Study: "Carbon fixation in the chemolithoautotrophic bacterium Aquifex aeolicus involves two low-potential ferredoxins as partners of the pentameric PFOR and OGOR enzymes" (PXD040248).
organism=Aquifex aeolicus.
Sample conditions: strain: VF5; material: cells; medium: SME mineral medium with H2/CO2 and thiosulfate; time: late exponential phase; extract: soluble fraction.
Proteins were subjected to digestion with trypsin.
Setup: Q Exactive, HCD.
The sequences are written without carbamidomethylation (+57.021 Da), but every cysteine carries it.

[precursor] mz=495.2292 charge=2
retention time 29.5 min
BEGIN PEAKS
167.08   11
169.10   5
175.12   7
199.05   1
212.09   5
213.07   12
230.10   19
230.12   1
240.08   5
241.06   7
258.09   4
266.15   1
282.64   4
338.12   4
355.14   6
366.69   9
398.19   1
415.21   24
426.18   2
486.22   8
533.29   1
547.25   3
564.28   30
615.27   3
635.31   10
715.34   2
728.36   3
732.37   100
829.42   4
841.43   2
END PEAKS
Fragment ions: 175.12 is y1 +R | 564.28 is y4 +PYE | 282.64 is y4++ | 635.31 is y5 +A | 732.37 is y6 +P | 366.69 is y6++ | 829.42 is y7 +P | 415.21 is y7++ | 258.09 is b2 +CP | 355.14 is b3 +P | 426.18 is b4 +A | 547.25 is y4-NH3 | 715.34 is y6-NH3 | 240.08 is b2-H2O | 230.10 is a2 | 398.19 is a4 | 486.22 is precursor-H2O++ | 169.10 is int PA | 266.15 is int PPA
Candidate peptides:
#1 CPPAPYER (confidence 0.99)
Chemical formula: C43H64N12O13S; Monoisotopic mass: 988.4437 Da; Explained intensity: 83%; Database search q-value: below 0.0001; Protein match: NAD(P)/FAD-dependent oxidoreductase (ENJ61_01370, A0A7C5Q7P8); Position in protein: 205-212; Measured neutral mass: 988.444 Da